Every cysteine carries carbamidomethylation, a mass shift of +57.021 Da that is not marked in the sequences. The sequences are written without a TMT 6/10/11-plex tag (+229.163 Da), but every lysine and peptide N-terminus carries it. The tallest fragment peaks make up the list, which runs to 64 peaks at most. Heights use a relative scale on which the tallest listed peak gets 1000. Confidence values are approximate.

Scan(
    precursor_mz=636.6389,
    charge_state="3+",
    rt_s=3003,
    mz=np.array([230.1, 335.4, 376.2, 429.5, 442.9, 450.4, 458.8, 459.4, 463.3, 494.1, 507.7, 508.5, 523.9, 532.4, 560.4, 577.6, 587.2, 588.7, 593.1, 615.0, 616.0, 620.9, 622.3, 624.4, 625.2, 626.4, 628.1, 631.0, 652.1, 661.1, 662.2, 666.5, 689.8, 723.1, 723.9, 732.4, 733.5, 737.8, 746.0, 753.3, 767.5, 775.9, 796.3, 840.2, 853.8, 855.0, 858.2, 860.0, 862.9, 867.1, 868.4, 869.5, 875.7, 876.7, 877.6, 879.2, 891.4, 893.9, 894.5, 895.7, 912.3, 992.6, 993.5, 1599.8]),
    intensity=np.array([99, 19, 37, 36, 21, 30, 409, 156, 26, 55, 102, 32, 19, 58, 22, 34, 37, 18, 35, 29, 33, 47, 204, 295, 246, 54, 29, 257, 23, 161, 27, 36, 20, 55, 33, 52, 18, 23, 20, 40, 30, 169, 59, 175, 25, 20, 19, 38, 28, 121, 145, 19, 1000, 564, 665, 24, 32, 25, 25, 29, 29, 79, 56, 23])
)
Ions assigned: [(877.6, "y5-NH3+"), (624.4, "y8++"), (631.0, "prec-H2O+++"), (661.1, "b4+"), (507.7, "b7++"), (796.3, "y11++"), (532.4, "b3+"), (732.4, "b5+"), (376.2, "y1+"), (666.5, "b9++"), (662.2, "b4+ M+1"), (463.3, "y2+"), (894.5, "y5+"), (560.4, "y3-NH3+"), (733.5, "b5+ M+1")]
Candidate: STNEAMEWMNSK, carrying a sodium ion in place of a proton (+21.982 Da) at an undetermined site 90%
Protein's organism: Mus musculus | Neutral mass: 1906.895 Da

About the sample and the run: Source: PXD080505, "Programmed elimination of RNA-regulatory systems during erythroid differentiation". Species listed for the study: Homo sapiens and Mus musculus. Sample conditions: material: sorted blood reticulocytes; method: TMT multiplexed, SPS-MS3 with FAIMS; fraction: BPRP fraction 06. Proteins were proteolysed with trypsin. How were the ions fragmented? By CID. Fragment tolerance: 0.5 m/z.